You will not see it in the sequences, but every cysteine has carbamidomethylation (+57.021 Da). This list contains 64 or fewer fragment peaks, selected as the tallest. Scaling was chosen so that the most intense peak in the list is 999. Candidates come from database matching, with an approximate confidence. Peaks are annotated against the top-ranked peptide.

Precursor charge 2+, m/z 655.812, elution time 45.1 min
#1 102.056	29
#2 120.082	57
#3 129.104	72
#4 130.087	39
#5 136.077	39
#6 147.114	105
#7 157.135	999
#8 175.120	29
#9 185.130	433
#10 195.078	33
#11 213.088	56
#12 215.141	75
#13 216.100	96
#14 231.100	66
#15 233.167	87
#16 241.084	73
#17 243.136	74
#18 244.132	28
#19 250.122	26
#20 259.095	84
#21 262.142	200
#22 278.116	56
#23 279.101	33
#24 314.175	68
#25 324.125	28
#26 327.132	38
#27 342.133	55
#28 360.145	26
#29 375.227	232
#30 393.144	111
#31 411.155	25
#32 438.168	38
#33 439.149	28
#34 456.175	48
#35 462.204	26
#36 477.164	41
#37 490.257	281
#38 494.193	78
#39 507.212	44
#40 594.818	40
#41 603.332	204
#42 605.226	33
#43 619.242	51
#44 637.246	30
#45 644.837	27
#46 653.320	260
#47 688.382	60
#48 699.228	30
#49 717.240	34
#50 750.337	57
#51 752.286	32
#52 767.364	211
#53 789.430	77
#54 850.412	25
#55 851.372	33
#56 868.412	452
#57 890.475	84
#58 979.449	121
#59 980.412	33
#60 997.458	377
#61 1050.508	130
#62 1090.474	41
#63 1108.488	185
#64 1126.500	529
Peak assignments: 147.11 y_1, 262.14 y_2, 375.23 y_3, 490.26 y_4, 653.32 y_5, 767.36 y_6, 868.41 y_7, 997.46 y_8, 1126.50 y_9, 185.13 b_2, 314.18 b_3, 129.10 y_1-H2O, 130.09 y_1-NH3, 244.13 y_2-H2O, 750.34 y_6-NH3, 979.45 y_8-H2O, 1108.49 y_9-H2O, 157.14 a_2, 213.09 int ET-H2O, 215.14 int LE-CO, 216.10 int TN, 231.10 int ET, 241.08 int EE-H2O, 243.14 int LE, 250.12 int NY-CO, 259.10 int EE, 278.12 int NY, 279.10 int YD, 342.13 int EET-H2O, 360.15 int EET, 393.14 int NYD, 494.19 int TNYD, 507.21 int YDLD, 102.06 imm E, 136.08 imm Y
Possible sequences:
1. ALEETNYDLDK 0.99
PTMs: none; Calculated monoisotopic mass: 1309.6038 Da; Bonds covered: 9 of 10; Order not fixed by the main ion series: A1-L2

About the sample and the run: Proteolytic enzyme: trypsin. Note that the data were acquired on Orbitrap Fusion Lumos with HCD fragmentation.